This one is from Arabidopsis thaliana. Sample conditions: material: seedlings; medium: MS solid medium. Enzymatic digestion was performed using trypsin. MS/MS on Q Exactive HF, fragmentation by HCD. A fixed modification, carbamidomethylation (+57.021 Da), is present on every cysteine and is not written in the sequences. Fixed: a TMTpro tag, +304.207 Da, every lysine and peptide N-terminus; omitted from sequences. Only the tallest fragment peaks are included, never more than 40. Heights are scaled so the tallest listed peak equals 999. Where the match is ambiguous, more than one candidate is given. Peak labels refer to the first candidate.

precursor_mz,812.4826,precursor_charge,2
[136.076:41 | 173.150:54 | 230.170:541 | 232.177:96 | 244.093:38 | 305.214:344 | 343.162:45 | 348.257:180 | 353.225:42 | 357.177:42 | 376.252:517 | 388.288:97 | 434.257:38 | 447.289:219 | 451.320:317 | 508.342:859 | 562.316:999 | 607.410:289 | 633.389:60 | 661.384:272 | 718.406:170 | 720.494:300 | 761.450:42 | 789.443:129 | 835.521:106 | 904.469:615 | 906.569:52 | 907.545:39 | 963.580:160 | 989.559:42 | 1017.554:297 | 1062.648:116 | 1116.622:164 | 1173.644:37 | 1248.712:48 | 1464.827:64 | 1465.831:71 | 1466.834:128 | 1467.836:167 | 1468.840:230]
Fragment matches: y1 +K 451.320, y2 +G 508.342, y3 +V 607.410, y4 +L 720.494, y5 +D 835.521, y7 +GA 963.580, y8 +V 1062.648, y10 +AD 1248.712, b1 +A 376.252, b2 +A 447.289, b3 +D 562.316, b4 +V 661.384, b5 +G 718.406, b6 +A 789.443, b7 +D 904.469, b8 +L 1017.554, b9 +V 1116.622, b10 +G 1173.644, a1 348.257, a4 633.389, a6 761.450, a8 989.559, internal GAD 244.093, internal ADVG 343.162, internal GADL 357.177, whole tag 305.214
Best candidate: AADVGADLVGK - 99%
Chemical formula: C59[13C]14H124N14[15N]4O22
Intensity explained: 79%
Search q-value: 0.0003
Protein: Pyrophosphate-energized vacuolar membrane proton pump 1 (AVP1, P31414)
Taxon: Arabidopsis thaliana